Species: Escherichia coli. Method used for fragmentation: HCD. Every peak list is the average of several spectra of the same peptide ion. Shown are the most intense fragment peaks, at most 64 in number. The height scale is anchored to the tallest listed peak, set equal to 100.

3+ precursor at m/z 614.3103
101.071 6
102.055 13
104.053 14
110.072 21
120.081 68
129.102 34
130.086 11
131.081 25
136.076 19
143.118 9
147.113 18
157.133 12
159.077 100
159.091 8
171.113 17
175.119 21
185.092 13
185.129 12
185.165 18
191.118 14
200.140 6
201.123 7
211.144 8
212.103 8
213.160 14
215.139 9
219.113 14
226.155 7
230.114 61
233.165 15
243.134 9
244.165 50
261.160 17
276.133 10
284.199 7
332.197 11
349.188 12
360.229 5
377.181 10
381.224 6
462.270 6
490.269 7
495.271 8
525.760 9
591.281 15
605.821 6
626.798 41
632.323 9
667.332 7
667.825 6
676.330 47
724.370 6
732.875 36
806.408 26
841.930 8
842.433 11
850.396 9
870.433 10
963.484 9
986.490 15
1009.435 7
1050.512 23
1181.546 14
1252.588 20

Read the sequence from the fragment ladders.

Precursor m/z = 614.3103, charge = 3+, neutral mass = 1839.909 Da.

y ions read from the C-terminal end; the starting point is water plus a proton (19.018):
y1 147.113: +128.095 = K
y2 244.165: +97.052 = P
y3 381.224: +137.059 = H
y4 495.271: +114.047 = N
y5 632.323: +137.052 = H
y 850.396: +218.073 = perhaps A + M(+15.99), or M + S (order unknown)
y 963.484: +113.088 = L/I
y 1050.512: +87.028 = S
y 1181.546: +131.034 = M
y 1252.588: +71.042 = A
The whole peptide (MH+) lies 588.33 above the last y ion, matching an unassigned stretch

b ions: N-terminus first, starting mass one proton (1.007):
b2 159.077: +158.070 = perhaps A + S, or G + T (order unknown)
b3 230.114: +71.037 = A
b4 377.181: +147.067 = F
b5 490.269: +113.088 = L/I

The complement of y 1252.588 lies 99.07 from b 490.269: V

What the steps support is {158.070}AFLVAMSL{218.073}HNHPK; they leave the rest open. Read L as L or I.

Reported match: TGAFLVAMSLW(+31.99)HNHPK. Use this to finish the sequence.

The gap of 158.070 is TG, calculated 158.069.
The gap of 218.073 is W(+31.99), calculated 218.069.
Its calculated mass is 1839.909 Da, and the precursor gives 1839.909.

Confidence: 99%
Peak labels: 159.077 (b2), 120.081 (immonium F), 230.114 (b3), 244.165 (y2), 676.330 (y11++), 626.798 (y10++), 732.875 (y12++), 129.102 (y1-H2O), 806.408 (y13++), 131.081 (a2), 1050.512 (y8), 110.072 (immonium H), 1252.588 (y10), 147.113 (y1), 185.165 (int. LV-CO), 171.113 (int. VA), 261.160 (int. FL), 591.281 (y9++), 233.165 (int. FL-CO), 219.113 (int. AF), 104.053 (immonium M), 213.160 (int. LV), 1181.546 (y9), 191.118 (y3++), 349.188 (a4), 842.433 (y14++ isotope), 130.086 (y1-NH3), 332.197 (int. AFL), 377.181 (b4), 276.133 (int. GAF), 870.433 (y15++), 963.484 (y7), 632.323 (y5), 525.760 (y8++), 143.118 (int. VA-CO), 850.396 (y6), 495.271 (y4), 841.930 (y14++), 159.091 (immonium W), 212.103 (b3-H2O), 201.123 (int. SL), 284.199 (int. LVA), 226.155 (y2-H2O), 490.269 (b5), 667.332 (y11-H2O++), 724.370 (y12-NH3++), 462.270 (a5), 381.224 (y3), 667.825 (y11-NH3++), 360.229 (int. FLV)